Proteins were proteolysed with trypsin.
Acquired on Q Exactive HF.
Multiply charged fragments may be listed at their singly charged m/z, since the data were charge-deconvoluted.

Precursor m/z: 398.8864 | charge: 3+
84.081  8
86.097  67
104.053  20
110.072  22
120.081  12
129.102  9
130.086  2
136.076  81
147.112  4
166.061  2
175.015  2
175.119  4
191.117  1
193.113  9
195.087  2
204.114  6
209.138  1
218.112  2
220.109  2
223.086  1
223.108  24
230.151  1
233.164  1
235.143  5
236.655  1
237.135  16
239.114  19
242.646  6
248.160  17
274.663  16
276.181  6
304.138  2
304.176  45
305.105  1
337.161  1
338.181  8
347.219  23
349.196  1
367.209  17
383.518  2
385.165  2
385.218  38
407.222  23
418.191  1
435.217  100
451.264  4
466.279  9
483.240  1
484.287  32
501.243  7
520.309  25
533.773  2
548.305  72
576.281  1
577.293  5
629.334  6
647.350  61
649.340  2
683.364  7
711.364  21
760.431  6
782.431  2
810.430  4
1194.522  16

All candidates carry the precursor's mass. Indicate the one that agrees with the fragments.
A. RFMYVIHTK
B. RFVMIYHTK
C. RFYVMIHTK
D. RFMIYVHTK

The answer is D.

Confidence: 99%
Peak assignments:
b3	435.217
immonium Y	136.076
b4	548.305
immonium L/I	86.097
y5	647.350
b2	304.176
y3	385.218
y4	484.287
a4	520.309
a3	407.222
immonium H	110.072
b5	711.364
immonium M	104.053
internal HT	239.114
y3-H2O	367.209
y2	248.160
internal VH	237.135
immonium F	120.081
y1-H2O	129.102
y4-H2O	466.279
y3^2+	193.113
immonium K-NH3	84.081
internal VHT	338.181
a5	683.364
internal YVHT	501.243
y5-H2O	629.334
a2	276.181
y6	760.431
y4^2+	242.646
y1	147.112
b6	810.430
y1-NH3	130.086
b3^2+	218.112
internal VH-CO	209.138
b3-NH3	418.191
y2-H2O	230.151